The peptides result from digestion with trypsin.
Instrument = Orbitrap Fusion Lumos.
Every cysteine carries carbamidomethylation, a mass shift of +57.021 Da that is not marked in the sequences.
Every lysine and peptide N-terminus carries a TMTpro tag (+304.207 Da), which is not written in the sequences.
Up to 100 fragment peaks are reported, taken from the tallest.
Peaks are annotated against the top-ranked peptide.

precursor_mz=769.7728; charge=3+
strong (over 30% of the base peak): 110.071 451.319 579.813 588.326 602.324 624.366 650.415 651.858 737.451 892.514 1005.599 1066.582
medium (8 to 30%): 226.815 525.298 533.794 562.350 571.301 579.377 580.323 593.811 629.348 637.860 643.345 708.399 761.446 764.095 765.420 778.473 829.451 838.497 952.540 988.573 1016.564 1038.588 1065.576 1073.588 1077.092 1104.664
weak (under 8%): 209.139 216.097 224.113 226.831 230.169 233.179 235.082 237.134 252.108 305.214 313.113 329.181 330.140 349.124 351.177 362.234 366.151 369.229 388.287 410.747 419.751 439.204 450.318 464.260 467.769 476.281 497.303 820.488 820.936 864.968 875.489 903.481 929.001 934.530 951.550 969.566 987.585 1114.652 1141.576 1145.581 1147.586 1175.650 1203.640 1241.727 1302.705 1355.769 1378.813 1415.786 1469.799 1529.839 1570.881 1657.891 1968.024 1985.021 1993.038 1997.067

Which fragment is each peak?
110.071: imm H, 209.139: internal HV-CO, 216.097: internal TN, 224.113: internal NH-CO, 237.134: internal HV, 252.108: internal NH, 305.214: cleaved tag, 329.181: internal LTN, 330.140: internal TNN, 351.177: internal NHV, 362.234: b(1), 366.151: internal NNH, 451.319: y(1), 464.260: internal NHVI, 497.303: a(2), 525.298: b(2), 562.350: y(2)-NH3, 579.377: y(2), 593.811: b(8)-NH3^2+, 602.324: b(8)^2+, 624.366: b(3), 643.345: b(9)-NH3^2+, 650.415: y(3), 651.858: b(9)^2+, 708.399: b(10)^2+, 737.451: b(4), 761.446: y(4)-NH3, 764.095: p-NH3^3+, 765.420: b(11)^2+, 778.473: y(4), 820.488: b(5)-H2O, 820.936: b(12)-NH3^2+, 829.451: b(12)^2+, 838.497: b(5), 864.968: b(13)^2+, 875.489: y(5)-NH3, 892.514: y(5), 929.001: b(14)^2+, 934.530: b(6)-H2O, 952.540: b(6), 988.573: y(6)-NH3, 1005.599: y(6), 1038.588: a(7), 1066.582: b(7), 1104.664: y(7), 1175.650: a(8), 1203.640: b(8), 1241.727: y(8), 1302.705: b(9), 1355.769: y(9), 1415.786: b(10), 1469.799: y(10), 1529.839: b(11), 1657.891: b(12)

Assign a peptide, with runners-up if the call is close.
GYVLTNNHVINQAQK - secure, 99%

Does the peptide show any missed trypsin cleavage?
No.

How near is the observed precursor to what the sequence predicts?
m/z calculated: 769.7737. Resulting error: -1.1 ppm.

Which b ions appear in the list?
b1, b2, b3, b4, b5, b6, b7, b8, b9, b10, b11, b12, b13 and b14.

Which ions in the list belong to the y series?
y1, y2, y3, y4, y5, y6, y7, y8, y9 and y10.